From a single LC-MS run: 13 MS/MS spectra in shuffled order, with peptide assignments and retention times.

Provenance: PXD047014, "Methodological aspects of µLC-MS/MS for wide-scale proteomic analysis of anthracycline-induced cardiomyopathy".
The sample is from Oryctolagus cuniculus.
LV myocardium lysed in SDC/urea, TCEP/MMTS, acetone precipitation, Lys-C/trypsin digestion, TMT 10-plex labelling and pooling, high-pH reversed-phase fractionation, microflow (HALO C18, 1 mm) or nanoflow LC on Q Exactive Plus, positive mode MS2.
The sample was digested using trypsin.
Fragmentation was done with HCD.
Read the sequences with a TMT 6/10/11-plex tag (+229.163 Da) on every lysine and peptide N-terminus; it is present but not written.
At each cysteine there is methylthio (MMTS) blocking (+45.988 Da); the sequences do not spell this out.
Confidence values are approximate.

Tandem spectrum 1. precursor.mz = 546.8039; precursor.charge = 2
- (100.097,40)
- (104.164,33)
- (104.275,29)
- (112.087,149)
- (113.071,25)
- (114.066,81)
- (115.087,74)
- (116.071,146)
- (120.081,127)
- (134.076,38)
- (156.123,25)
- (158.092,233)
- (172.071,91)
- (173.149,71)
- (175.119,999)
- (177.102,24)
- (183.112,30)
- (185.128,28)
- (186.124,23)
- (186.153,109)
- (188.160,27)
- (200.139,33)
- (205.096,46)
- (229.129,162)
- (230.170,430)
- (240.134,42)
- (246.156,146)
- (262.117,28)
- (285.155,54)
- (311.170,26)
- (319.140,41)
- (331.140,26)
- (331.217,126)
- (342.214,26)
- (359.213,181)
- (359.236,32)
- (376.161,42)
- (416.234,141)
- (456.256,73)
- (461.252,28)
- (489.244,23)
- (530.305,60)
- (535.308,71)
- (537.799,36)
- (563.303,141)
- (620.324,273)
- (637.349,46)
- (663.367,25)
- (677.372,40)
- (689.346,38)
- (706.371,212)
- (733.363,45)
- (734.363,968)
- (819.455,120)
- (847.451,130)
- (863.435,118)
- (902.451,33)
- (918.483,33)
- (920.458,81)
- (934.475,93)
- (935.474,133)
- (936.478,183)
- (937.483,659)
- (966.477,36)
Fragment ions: 175.119: y1 +R | 246.156: y2 +A | 359.236: y3 +I | 530.305: y5 +GN | 677.372: y6 +F | 359.213: b1 +E | 416.234: b2 +G | 563.303: b3 +F | 620.324: b4 +G | 734.363: b5 +N | 847.451: b6 +I | 918.483: b7 +A | 158.092: y1-NH3 | 229.129: y2-NH3 | 342.214: y3-NH3 | 456.256: y4-NH3 | 331.217: a1 | 535.308: a3 | 706.371: a5 | 819.455: a6 | 537.799: parent-H2O^2+ | 172.071: internal GN | 177.102: internal GF-CO | 185.128: internal IA | 205.096: internal GF | 262.117: internal GFG | 285.155: internal GNI | 319.140: internal FGN | 376.161: internal GFGN | 112.087: imm(R-NH3) | 120.081: imm(F) | 230.170: whole tag
Likeliest peptide: EGFGNIAR (confidence 99%)
Retention time: 41.4 min

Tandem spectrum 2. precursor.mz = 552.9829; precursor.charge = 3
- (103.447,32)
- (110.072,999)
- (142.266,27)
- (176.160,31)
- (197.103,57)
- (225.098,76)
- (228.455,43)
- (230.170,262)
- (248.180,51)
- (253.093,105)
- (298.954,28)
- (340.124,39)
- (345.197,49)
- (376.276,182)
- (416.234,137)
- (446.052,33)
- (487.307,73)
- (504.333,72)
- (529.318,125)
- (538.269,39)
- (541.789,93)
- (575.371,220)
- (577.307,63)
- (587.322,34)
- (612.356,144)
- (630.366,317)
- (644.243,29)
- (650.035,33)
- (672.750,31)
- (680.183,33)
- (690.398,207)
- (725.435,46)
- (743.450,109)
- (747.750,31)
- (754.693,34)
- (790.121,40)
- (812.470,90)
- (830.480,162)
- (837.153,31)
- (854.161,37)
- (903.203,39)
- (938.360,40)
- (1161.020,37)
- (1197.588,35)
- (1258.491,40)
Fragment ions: 376.276: y1 +K | 504.333: y2 +Q | 575.371: y3 +A | 690.398: y4 +D | 345.197: b1 +D | 416.234: b2 +A | 529.318: b3 +L | 630.366: b4 +T | 743.450: b5 +L | 830.480: b6 +S | 541.789: b8^2+ +HD | 577.307: b9^2+ +A | 487.307: y2-NH3 | 612.356: b4-H2O | 725.435: b5-H2O | 812.470: b6-H2O | 197.103: internal SH-CO | 225.098: internal SH | 253.093: internal HD | 340.124: internal SHD | 110.072: imm(H) | 230.170: whole tag
Likeliest peptide: DALTLSHDAQK (confidence 99%)
Retention time: 44.7 min

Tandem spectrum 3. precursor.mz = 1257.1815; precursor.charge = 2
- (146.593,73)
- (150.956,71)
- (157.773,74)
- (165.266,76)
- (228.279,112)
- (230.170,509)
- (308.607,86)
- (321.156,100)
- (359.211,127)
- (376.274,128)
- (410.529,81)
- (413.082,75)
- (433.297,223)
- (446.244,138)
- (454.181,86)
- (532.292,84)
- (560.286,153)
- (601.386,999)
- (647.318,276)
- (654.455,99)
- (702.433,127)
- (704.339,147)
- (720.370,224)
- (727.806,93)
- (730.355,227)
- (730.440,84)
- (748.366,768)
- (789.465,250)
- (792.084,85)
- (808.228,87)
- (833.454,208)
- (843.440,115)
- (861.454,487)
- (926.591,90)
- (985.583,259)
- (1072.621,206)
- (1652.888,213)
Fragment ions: 376.274: y1 +K | 433.297: y2 +G | 601.386: y4 +PA | 702.433: y5 +T | 789.465: y6 +S | 985.583: y8 +PV | 1072.621: y9 +S | 1652.888: y15 | 359.211: b1 +E | 446.244: b2 +S | 560.286: b3 +N | 647.318: b4 +S | 748.366: b5 +T | 861.454: b6 +L | 730.355: b5-H2O | 843.440: b6-H2O | 532.292: a3 | 720.370: a5 | 833.454: a6 | 230.170: whole tag
Likeliest peptide: ESNSTLPGPSLESPVSTPAGK (confidence 99%)
Retention time: 62.0 min

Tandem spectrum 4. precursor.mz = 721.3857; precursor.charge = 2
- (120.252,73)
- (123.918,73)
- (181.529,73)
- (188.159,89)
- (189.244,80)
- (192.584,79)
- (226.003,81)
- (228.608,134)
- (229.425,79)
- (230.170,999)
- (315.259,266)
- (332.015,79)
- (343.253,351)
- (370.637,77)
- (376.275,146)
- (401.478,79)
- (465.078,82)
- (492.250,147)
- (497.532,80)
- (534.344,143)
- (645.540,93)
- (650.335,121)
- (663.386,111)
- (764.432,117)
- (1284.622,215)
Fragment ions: 376.275: y1 +K | 534.344: y3 +SA | 663.386: y4 +E | 764.432: y5 +T | 343.253: b1 +I | 492.250: b2 +C | 315.259: a1 | 650.335: a3 | 230.170: whole tag
Likeliest peptide: ICWTESAK (confidence 99%)
Retention time: 64.9 min

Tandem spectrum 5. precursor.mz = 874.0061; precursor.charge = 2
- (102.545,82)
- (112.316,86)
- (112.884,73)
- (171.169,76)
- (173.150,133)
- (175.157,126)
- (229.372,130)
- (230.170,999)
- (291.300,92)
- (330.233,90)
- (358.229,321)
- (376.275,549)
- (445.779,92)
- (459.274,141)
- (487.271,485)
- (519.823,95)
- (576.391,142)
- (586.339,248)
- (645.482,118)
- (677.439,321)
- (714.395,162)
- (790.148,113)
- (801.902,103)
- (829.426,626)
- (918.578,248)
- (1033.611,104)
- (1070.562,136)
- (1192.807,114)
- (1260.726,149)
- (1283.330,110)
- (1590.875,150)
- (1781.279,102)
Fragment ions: 376.275: y1 +K | 576.391: y3 +SL | 677.439: y4 +T | 918.578: y6 +LQ | 1033.611: y7 +D | 1260.726: y9 +VQ | 358.229: b1 +Q | 487.271: b2 +E | 586.339: b3 +V | 714.395: b4 +Q | 829.426: b5 +D | 1070.562: b7 +LQ | 330.233: a1 | 459.274: a2 | 230.170: whole tag
Likeliest peptide: QEVQDLQTSLK (confidence 99%)
Retention time: 55.0 min

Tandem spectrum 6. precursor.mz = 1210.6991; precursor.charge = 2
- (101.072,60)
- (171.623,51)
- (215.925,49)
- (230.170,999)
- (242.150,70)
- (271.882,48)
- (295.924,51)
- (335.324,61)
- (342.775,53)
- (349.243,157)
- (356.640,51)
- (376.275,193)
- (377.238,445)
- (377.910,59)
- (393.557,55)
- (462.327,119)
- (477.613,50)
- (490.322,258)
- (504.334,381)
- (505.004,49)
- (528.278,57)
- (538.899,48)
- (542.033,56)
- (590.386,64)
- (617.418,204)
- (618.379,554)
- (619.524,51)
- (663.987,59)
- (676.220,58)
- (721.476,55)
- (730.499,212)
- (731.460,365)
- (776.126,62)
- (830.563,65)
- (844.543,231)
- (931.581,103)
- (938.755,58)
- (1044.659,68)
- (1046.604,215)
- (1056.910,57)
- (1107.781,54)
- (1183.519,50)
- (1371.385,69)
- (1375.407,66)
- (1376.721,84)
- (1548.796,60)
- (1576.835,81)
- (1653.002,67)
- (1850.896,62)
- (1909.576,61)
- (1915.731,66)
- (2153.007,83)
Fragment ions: 376.275: y1 +K | 504.334: y2 +Q | 617.418: y3 +I | 730.499: y4 +L | 1044.659: y7 +QSV | 1576.835: y12 | 377.238: b1 +F | 490.322: b2 +I | 618.379: b3 +Q | 731.460: b4 +L | 844.543: b5 +L | 931.581: b6 +S | 1046.604: b7 +D | 1376.721: b10 +QSD | 349.243: a1 | 462.327: a2 | 590.386: a3 | 242.150: internal IQ | 101.072: imm(Q) | 230.170: whole tag
Likeliest peptide: FIQLLSDQSDQSVLIQK (confidence 99%)
Retention time: 83.7 min

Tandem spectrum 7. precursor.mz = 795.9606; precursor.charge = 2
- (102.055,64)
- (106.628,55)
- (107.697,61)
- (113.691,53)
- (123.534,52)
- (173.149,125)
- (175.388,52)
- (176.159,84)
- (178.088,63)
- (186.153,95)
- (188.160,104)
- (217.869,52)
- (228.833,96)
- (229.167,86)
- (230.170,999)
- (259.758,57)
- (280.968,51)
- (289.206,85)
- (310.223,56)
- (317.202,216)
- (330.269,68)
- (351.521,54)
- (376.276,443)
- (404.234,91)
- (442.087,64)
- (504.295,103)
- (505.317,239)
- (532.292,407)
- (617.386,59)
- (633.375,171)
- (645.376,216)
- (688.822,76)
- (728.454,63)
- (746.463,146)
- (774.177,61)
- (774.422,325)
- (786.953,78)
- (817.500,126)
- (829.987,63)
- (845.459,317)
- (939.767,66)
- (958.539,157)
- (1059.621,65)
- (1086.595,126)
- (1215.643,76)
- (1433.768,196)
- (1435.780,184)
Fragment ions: 376.276: y1 +K | 505.317: y2 +E | 633.375: y3 +Q | 746.463: y4 +L | 817.500: y5 +A | 1059.621: y7 +LE | 317.202: b1 +S | 404.234: b2 +S | 532.292: b4 +GA | 645.376: b5 +L | 774.422: b6 +E | 845.459: b7 +A | 958.539: b8 +L | 1086.595: b9 +Q | 1215.643: b10 +E | 728.454: y4-H2O | 289.206: a1 | 504.295: a4 | 617.386: a5 | 786.953: parent-H2O^2+ | 102.055: imm(E) | 230.170: whole tag
Likeliest peptide: SSGALEALQEK (confidence 99%)
Retention time: 55.6 min

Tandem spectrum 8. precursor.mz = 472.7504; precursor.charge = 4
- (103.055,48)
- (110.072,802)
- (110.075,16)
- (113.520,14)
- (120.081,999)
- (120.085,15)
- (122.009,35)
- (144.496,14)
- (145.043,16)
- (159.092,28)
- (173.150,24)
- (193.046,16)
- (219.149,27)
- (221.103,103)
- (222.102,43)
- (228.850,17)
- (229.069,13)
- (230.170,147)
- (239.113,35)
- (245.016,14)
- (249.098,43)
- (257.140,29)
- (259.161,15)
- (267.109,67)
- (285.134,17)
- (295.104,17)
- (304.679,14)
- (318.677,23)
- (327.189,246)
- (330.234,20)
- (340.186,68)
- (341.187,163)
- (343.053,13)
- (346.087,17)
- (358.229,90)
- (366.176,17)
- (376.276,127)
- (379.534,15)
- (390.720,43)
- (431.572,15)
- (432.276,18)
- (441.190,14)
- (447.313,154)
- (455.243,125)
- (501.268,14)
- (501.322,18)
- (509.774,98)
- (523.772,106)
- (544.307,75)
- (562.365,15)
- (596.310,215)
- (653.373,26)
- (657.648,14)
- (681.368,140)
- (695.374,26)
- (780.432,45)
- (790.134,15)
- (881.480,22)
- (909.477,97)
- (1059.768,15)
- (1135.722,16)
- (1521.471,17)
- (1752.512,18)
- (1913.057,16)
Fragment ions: 376.276: y1 +K | 447.313: y2 +A | 596.310: y3 +C | 695.374: y4 +V | 358.229: b1 +Q | 544.307: b2 +W | 681.368: b3 +H | 341.187: b3^2+ | 780.432: b4 +V | 390.720: b4^2+ | 909.477: b5 +E | 455.243: b5^2+ | 523.772: b6^2+ +H | 330.234: a1 | 653.373: a3 | 881.480: a5 | 239.113: internal EH-CO | 249.098: internal EH-H2O | 257.140: internal HF-CO | 267.109: internal EH | 285.134: internal HF | 366.176: internal HVE | 110.072: imm(H) | 120.081: imm(F) | 159.092: imm(W) | 230.170: whole tag
Likeliest peptide: QWHVEHFVCAK (confidence 99%)
Retention time: 62.0 min

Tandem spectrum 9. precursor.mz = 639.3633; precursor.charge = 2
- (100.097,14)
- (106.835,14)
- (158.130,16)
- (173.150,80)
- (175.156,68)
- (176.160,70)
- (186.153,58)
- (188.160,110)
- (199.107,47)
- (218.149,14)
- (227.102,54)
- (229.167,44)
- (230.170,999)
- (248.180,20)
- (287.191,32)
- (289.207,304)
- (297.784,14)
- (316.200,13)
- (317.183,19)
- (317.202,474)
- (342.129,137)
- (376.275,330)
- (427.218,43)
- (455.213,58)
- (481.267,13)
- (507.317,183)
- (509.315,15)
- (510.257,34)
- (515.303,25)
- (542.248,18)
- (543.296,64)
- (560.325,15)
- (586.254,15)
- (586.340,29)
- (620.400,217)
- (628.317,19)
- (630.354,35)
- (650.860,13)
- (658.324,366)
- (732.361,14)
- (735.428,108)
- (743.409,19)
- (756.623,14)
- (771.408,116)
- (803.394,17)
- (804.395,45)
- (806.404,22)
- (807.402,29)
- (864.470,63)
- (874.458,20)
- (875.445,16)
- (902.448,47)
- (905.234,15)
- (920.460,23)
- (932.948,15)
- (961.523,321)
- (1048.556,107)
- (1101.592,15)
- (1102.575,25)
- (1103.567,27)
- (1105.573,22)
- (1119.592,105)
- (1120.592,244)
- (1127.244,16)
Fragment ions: 376.275: y1 +K | 507.317: y2 +M | 620.400: y3 +L | 735.428: y4 +D | 864.470: y5 +E | 961.523: y6 +P | 481.267: y6^2+ | 317.202: b1 +S | 543.296: b3 +PE | 658.324: b4 +D | 771.408: b5 +L | 902.448: b6 +M | 289.207: a1 | 515.303: a3 | 743.409: a5 | 874.458: a6 | 630.354: parent-H2O^2+ | 199.107: internal PE-CO | 227.102: internal PE | 342.129: internal PED | 455.213: internal PEDL | 586.254: internal PEDLM | 230.170: whole tag
Likeliest peptide: SPEDLMK (confidence 99%)
Retention time: 51.8 min

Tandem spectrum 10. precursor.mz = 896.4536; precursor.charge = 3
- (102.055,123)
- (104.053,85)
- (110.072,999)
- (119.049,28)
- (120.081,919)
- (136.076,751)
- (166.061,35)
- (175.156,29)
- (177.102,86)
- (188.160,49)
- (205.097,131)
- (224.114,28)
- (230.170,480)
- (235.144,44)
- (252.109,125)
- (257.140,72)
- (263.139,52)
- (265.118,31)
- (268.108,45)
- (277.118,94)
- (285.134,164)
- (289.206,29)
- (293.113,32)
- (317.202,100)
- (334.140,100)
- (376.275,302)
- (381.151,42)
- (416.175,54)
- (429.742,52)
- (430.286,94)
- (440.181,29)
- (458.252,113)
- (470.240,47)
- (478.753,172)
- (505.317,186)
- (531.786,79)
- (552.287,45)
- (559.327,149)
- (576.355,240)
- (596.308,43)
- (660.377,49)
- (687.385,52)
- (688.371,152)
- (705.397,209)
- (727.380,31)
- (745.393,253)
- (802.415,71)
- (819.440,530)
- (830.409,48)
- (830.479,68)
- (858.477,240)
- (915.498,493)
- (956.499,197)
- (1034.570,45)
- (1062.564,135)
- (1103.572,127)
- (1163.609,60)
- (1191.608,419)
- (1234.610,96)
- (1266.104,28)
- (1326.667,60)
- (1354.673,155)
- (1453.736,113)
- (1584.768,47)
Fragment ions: 376.275: y1 +K | 505.317: y2 +E | 576.355: y3 +A | 705.397: y4 +E | 819.440: y5 +N | 956.499: y6 +H | 478.753: y6^2+ | 1103.572: y7 +F | 552.287: y7^2+ | 1234.610: y8 +M | 317.202: b1 +S | 430.286: b2 +L | 559.327: b3 +E | 688.371: b4 +E | 745.393: b5 +G | 858.477: b6 +L | 915.498: b7 +G | 1062.564: b8 +F | 1191.608: b9 +E | 1354.673: b10 +Y | 1453.736: b11 +V | 1584.768: b12 +M | 687.385: y4-H2O | 802.415: y5-NH3 | 470.240: y6-NH3^2+ | 727.380: b5-H2O | 289.206: a1 | 660.377: a4 | 830.479: a6 | 1034.570: a8 | 1163.609: a9 | 177.102: internal GF-CO | 205.097: internal GF | 224.114: internal HN-CO | 235.144: internal YV-CO | 252.109: internal HN | 257.140: internal FH-CO | 263.139: internal YV | 265.118: internal EY-CO | 277.118: internal FE | 285.134: internal FH | 293.113: internal EY | 334.140: internal GFE | 381.151: internal HNE | 416.175: internal MFH | 440.181: internal FEY | 102.055: imm(E) | 104.053: imm(M) | 110.072: imm(H) | 120.081: imm(F) | 136.076: imm(Y) | 230.170: whole tag
Likeliest peptide: SLEEGLGFEYVMFHNEAEK (confidence 99%)
Retention time: 81.8 min

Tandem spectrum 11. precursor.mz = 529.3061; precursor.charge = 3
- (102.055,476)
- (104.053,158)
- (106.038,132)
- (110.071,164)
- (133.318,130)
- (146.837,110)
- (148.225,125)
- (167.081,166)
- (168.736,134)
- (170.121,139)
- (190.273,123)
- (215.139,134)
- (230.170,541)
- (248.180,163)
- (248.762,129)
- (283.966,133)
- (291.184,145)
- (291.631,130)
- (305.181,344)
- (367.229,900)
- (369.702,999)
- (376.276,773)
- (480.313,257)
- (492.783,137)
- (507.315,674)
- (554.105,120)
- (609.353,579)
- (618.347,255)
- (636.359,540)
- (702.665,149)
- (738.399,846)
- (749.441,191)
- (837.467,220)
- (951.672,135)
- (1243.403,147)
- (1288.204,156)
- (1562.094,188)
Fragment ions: 376.276: y1 +K | 507.315: y2 +M | 636.359: y3 +E | 749.441: y4 +L | 367.229: b1 +H | 480.313: b2 +L | 609.353: b3 +E | 305.181: b3^2+ | 738.399: b4 +E | 369.702: b4^2+ | 837.467: b5 +V | 618.347: y3-H2O | 102.055: imm(E) | 104.053: imm(M) | 110.071: imm(H) | 230.170: whole tag
Likeliest peptide: HLEEVLEMK (confidence 99%)
Retention time: 62.7 min

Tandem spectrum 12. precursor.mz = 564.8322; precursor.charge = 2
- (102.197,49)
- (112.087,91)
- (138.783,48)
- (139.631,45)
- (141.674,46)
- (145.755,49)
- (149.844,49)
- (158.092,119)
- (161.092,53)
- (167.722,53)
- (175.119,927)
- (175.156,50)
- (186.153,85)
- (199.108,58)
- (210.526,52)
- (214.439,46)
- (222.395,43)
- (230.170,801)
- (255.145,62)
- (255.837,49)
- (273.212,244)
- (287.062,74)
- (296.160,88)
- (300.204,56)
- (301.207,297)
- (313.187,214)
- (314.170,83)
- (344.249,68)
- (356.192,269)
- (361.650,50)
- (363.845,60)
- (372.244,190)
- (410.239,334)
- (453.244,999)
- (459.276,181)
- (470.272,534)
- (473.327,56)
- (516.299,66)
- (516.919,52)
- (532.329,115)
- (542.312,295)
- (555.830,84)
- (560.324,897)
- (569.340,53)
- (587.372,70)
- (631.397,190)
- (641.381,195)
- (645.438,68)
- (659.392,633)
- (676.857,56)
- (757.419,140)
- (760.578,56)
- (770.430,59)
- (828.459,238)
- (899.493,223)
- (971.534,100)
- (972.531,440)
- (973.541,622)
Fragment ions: 175.119: y1 +R | 470.272: y4 +PPT | 569.340: y5 +V | 757.419: y7 +ST | 828.459: y8 +A | 301.207: b1 +A | 372.244: b2 +A | 459.276: b3 +S | 560.324: b4 +T | 659.392: b5 +V | 158.092: y1-NH3 | 356.192: y3-NH3 | 453.244: y4-NH3 | 542.312: b4-H2O | 641.381: b5-H2O | 273.212: a1 | 344.249: a2 | 532.329: a4 | 631.397: a5 | 555.830: parent-H2O^2+ | 199.108: internal PT | 296.160: internal PPT | 112.087: imm(R-NH3) | 230.170: whole tag
Likeliest peptide: AASTVPPTR (confidence 99%)
Retention time: 26.9 min

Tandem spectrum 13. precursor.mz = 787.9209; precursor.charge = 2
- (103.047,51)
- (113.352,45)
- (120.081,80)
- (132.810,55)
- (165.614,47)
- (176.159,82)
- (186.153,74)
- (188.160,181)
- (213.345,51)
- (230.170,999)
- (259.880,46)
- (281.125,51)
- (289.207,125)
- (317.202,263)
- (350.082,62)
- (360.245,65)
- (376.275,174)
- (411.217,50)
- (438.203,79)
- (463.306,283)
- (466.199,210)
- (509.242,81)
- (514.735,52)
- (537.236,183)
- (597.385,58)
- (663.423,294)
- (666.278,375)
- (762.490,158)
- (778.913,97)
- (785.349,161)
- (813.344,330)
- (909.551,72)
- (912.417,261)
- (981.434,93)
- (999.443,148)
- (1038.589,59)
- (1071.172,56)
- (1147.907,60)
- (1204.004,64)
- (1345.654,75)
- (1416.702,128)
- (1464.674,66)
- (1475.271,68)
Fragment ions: 376.275: y1 +K | 463.306: y2 +S | 663.423: y4 +SL | 762.490: y5 +V | 909.551: y6 +F | 317.202: b1 +S | 466.199: b2 +C | 537.236: b3 +A | 666.278: b4 +E | 813.344: b5 +F | 912.417: b6 +V | 999.443: b7 +S | 981.434: b7-H2O | 289.207: a1 | 438.203: a2 | 509.242: a3 | 785.349: a5 | 778.913: parent-H2O^2+ | 350.082: internal CAE | 120.081: imm(F) | 230.170: whole tag
Likeliest peptide: SCAEFVSLSK (confidence 99%)
Retention time: 73.5 min